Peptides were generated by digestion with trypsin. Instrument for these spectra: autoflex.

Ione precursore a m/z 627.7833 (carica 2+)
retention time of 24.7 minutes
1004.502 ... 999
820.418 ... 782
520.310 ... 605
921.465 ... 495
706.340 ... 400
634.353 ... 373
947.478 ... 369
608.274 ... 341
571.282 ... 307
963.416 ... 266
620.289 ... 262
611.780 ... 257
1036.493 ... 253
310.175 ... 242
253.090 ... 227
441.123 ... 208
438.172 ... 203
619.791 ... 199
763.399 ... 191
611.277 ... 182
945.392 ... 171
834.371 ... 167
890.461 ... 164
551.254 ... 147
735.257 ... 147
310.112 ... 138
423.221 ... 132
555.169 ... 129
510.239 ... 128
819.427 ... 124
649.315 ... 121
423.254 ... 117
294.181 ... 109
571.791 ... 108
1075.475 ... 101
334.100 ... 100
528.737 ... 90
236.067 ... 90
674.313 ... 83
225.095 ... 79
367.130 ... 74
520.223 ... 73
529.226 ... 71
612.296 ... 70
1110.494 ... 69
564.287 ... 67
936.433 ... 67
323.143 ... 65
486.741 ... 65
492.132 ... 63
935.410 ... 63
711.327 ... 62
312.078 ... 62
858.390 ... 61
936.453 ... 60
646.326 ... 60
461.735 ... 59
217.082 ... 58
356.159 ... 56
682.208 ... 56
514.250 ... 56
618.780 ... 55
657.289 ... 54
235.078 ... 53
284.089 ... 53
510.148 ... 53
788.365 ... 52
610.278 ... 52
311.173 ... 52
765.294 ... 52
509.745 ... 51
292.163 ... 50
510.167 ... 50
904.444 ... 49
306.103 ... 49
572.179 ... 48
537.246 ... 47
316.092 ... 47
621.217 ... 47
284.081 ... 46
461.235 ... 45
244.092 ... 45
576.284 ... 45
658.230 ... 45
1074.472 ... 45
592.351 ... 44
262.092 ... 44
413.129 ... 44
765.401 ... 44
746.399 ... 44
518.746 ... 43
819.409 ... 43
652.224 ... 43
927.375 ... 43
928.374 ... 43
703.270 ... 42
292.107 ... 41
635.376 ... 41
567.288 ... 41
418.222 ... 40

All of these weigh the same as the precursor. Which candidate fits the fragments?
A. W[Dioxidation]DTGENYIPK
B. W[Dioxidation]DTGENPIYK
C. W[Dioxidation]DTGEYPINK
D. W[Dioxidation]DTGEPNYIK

B
Matched b and y ions per candidate: 11 for A, 14 for B, 9 for C and 10 for D.

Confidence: 0.90
Fragment assignments: 820.418 = y7+ | 520.310 = y4+ | 921.465 = y8+ | 634.353 = y5+ | 1036.493 = y9+ | 310.175 = y2+ | 763.399 = y6+ | 945.392 = b8+ | 735.257 = b6+ | 510.239 = y9-NH3++ | 423.254 = y3+ | 334.100 = b2+ | 618.780 = parent-H2O++ | 509.745 = y9-H2O++ | 292.163 = y2-H2O+ | 904.444 = y8-NH3+ | 306.103 = a2+ | 316.092 = b2-H2O+ | 621.217 = b5+ | 461.235 = y8++ | 518.746 = y9++ | 927.375 = b8-H2O+ | 928.374 = b8-NH3+